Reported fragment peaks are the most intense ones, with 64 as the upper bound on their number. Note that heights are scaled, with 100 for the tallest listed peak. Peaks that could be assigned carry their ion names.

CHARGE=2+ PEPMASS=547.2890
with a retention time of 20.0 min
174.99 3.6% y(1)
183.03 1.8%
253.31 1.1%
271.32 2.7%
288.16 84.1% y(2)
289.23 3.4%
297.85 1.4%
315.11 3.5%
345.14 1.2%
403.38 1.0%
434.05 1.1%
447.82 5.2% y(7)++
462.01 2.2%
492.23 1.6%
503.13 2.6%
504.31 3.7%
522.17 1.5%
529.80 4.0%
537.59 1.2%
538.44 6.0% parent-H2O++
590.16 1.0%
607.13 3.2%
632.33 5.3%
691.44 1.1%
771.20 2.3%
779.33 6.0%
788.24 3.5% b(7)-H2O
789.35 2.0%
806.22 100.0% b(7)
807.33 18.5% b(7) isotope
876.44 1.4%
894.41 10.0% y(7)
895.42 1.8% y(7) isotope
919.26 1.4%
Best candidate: AKNYEEALR
How sure: uncertain, 40%
Alternatives: AQSYAERLR (outside chance, 30%)
More than one sequence is compatible with the scan.
Precursor neutral mass: 1092.563 Da

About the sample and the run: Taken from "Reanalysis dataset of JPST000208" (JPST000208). The sample comes from Homo sapiens. Conditions of this sample: material: cultured cells; health: colorectal cancer; mixed cell lines: SW480 (non-metastatic) and SW620 (metastatic). Cleaved with trypsin. Instrument used: LTQ Orbitrap Velos. The fragment scans are low resolution (about ±0.5 m/z).